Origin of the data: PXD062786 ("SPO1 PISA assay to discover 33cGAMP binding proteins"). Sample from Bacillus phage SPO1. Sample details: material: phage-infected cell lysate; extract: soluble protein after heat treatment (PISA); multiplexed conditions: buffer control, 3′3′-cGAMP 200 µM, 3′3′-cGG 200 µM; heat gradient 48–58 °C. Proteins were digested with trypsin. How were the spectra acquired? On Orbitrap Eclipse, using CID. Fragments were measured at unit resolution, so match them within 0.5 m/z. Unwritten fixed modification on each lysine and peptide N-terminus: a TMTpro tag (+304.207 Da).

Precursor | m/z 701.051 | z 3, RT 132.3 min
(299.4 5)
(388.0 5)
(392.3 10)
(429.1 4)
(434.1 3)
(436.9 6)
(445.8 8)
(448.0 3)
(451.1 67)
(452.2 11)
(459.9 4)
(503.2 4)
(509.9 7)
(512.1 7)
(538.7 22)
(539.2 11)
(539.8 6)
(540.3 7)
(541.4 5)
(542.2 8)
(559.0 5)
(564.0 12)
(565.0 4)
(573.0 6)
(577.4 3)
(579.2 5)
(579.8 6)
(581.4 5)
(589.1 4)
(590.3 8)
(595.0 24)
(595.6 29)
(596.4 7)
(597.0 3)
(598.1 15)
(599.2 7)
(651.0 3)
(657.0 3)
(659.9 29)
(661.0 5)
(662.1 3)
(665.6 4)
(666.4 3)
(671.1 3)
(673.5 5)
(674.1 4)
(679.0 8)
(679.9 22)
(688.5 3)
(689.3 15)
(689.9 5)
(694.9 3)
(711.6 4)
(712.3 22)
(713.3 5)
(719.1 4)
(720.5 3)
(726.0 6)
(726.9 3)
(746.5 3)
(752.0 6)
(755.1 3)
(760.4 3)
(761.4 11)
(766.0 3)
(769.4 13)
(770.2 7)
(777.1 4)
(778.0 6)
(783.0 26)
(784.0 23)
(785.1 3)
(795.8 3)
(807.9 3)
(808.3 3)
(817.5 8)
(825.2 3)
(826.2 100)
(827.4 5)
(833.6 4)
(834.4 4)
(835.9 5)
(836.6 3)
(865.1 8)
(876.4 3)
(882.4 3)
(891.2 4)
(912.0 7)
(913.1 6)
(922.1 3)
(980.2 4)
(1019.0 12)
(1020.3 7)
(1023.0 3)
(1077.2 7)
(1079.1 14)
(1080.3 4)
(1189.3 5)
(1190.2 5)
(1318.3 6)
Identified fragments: y1 +K at 451.1, y2 +M[Oxidation] at 598.1, y4 +GQ at 783.0, y4 2+ at 392.3, y7 2+ +GLE at 542.2, b3 +NVA at 589.1, b6 2+ +STL at 445.8, b8 2+ +EG at 538.7, b9 +L at 1189.3, b9 2+ at 595.6, b10 2+ +E at 659.9, b13 2+ +GQM[Oxidation] at 826.2, y1 isotope at 452.2, y2 isotope at 599.2
ID: NVASTLEGLEGQM[Oxidation]K (confident)
Mods: oxidation on M13
Molecular formula: C77[13C]14H155N19[15N]4O30S
Monoisotopic mass: 2100.1382 Da
Matched intensity: 40%
Cleavages seen: 8 of 13
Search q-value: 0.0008
Measured neutral mass: 2100.131 Da